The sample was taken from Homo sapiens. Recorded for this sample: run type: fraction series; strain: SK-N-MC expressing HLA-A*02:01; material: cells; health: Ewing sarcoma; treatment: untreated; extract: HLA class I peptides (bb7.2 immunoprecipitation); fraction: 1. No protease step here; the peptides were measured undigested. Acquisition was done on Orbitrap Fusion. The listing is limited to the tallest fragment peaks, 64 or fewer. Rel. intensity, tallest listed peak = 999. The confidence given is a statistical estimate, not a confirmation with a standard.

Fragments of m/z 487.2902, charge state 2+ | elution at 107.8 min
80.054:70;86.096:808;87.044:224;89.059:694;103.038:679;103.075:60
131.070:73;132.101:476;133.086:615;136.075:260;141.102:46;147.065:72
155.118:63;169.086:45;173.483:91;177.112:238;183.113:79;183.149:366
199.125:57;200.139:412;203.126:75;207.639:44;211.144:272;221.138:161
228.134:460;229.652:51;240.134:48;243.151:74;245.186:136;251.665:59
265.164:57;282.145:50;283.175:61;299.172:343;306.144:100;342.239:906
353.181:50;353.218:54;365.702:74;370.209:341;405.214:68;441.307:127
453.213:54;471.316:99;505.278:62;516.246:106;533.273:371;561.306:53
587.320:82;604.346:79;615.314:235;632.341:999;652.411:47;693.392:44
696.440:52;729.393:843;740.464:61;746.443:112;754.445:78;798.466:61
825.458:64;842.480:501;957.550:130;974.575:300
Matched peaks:
y1	132.101
y2	245.186
y3	342.239
y4	441.307
y7	746.443
b2	228.134
b3	299.172
b4	370.209
b5	533.273
b6	632.341
b7	729.393
b8	842.480
b3-NH3	282.145
b4-NH3	353.181
b5-NH3	516.246
b6-NH3	615.314
b8-NH3	825.458
a2	200.139
a5	505.278
a6	604.346
int. PL-CO	183.149
int. PL	211.144
int. AAY	306.144
int. AAYV	405.214
L/I immonium	86.096
Y immonium	136.075
Peptide: NLAAYVPLL [99%]
Theoretical neutral mass: 972.5644 Da | Precursor error: +1.5 ppm | Matched intensity: 63% | Backbone bonds with an ion: 7 of 8 | Protein's organism: Homo sapiens